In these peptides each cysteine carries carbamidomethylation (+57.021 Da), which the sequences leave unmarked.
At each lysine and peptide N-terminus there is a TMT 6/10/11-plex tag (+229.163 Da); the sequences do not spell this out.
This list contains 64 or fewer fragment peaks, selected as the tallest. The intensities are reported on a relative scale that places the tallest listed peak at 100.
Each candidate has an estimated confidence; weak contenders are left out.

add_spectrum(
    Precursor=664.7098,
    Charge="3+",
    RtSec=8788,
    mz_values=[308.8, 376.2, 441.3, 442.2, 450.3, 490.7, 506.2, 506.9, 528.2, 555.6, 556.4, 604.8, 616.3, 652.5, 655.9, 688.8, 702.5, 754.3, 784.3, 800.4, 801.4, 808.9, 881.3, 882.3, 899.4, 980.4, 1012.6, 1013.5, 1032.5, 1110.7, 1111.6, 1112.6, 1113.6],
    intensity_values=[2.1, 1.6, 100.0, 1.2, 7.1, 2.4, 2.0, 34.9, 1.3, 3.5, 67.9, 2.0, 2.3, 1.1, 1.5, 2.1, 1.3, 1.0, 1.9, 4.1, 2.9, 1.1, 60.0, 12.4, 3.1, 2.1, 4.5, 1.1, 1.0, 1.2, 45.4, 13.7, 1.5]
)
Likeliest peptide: TLELNVLVPPAPPSCR
Confidence: fairly high
PTMs: only the fixed ones
Cleavages seen: 6 of 15
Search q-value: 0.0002
Protein match: Endothelial cell-selective adhesion molecule (ESAM, Q96AP7)
Protein positions: 144-159
Taxon: Homo sapiens
Ions assigned:
* 616.3 = y5
* 308.8 = y5++
* 784.3 = y7
* 881.3 = y8
* 441.3 = y8++
* 980.4 = y9
* 490.7 = y9++
* 800.4 = b5
* 899.4 = b6
* 450.3 = b6++
* 1012.6 = b7
* 506.9 = b7++
* 1111.6 = b8
* 556.4 = b8++
* 604.8 = b9++
* 688.8 = b11++
* 882.3 = y8 isotope
* 1013.5 = b7 isotope
* 1112.6 = b8 isotope

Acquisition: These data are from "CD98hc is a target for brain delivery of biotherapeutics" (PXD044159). Organism of origin: Homo sapiens. The study engineers an Fc-based transport vehicle binding CD98hc (SLC3A2) to carry antibodies across the blood-brain barrier, and characterises its kinetics and biodistribution in knock-in mice and cynomolgus monkeys. These runs are TMT-multiplexed proteomics of isolated brain vessels (capillaries), likely used to profile membrane transporter targets such as CD98hc at the blood-brain barrier. The runs are two TMT sets, each split into 8 high-pH fractions. Digestion enzyme: trypsin. Data were collected with CID fragmentation on Orbitrap Fusion. MS2 resolution: low (0.5 m/z tolerance).